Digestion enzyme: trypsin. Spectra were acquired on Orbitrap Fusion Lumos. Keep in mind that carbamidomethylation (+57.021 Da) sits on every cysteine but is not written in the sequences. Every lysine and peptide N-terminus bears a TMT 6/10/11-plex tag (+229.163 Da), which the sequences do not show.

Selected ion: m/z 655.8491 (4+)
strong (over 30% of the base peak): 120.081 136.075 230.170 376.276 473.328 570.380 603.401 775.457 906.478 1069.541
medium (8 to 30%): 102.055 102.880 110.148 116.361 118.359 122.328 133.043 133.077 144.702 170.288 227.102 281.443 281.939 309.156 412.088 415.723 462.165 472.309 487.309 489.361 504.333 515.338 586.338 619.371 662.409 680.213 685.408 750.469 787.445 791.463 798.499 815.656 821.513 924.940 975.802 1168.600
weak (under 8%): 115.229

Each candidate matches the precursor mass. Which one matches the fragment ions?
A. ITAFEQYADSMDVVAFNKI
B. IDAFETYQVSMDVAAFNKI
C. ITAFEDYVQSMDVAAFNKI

C, peptide ITAFEDYVQSMDVAAFNKI. Ion matches (b and y): 7 for A, 6 for B and 10 for C.

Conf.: very high
Annotated peaks: y2 +KI 489.361; y3 +N 603.401; y4 +F 750.469; y5 +A 821.513; b3 +ITA 515.338; b4 +F 662.409; b5 +E 791.463; b6 +D 906.478; b7 +Y 1069.541; b8 +V 1168.600; internal QSMD 462.165; internal NK 472.309; imm. E 102.055; imm. F 120.081; imm. Y 136.075; tag ion 230.170